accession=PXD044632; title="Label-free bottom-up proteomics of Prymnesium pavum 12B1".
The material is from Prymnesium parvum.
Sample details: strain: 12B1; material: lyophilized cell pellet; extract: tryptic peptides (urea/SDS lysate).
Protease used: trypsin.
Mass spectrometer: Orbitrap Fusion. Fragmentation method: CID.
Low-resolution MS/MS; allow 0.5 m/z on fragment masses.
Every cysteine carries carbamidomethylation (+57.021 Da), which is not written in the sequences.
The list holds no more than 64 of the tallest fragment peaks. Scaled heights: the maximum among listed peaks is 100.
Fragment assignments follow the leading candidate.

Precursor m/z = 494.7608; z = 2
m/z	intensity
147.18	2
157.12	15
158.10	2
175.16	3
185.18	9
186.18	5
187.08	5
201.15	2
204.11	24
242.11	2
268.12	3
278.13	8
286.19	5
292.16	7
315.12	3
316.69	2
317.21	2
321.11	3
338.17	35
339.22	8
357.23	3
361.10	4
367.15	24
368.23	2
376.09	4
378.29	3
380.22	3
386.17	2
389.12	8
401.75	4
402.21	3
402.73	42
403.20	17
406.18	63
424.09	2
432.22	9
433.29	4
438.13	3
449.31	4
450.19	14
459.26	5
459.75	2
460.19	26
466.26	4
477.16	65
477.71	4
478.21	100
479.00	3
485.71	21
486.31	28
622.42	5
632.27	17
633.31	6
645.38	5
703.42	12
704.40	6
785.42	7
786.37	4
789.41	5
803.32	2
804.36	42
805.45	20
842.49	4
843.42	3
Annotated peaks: 147.18: y1+; 204.11: y2+; 367.15: y3+; 632.27: y5+; 316.69: y5++; 703.42: y6+; 804.36: y7+; 402.73: y7++; 459.26: y8++; 185.18: b2+; 286.19: b3+; 357.23: b4+; 622.42: b6+; 785.42: b7+; 842.49: b8+; 187.08: y2-NH3+; 478.21: y4-NH3+; 450.19: y8-H2O++; 268.12: b3-H2O+; 157.12: a2+; 466.26: a5+; 485.71: prec-H2O++; 368.23: y3+ isotope; 633.31: y5+ isotope; 704.40: y6+ isotope; 805.45: y7+ isotope; 843.42: b8+ isotope
Ranked matches:
1. AITAHQYGK: 0.99
Formula: C44H69N13O13; Calculated monoisotopic mass: 987.5138 Da; Precursor mass error: -6.8 ppm; Cleavages seen: 7 of 8; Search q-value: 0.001; From protein: Uncharacterized protein (AB1Y20_020110, A0AB34JU89); Position in protein: 86-94; Measured neutral mass: 987.507 Da; Residues whose order the peaks leave open: H5-Q6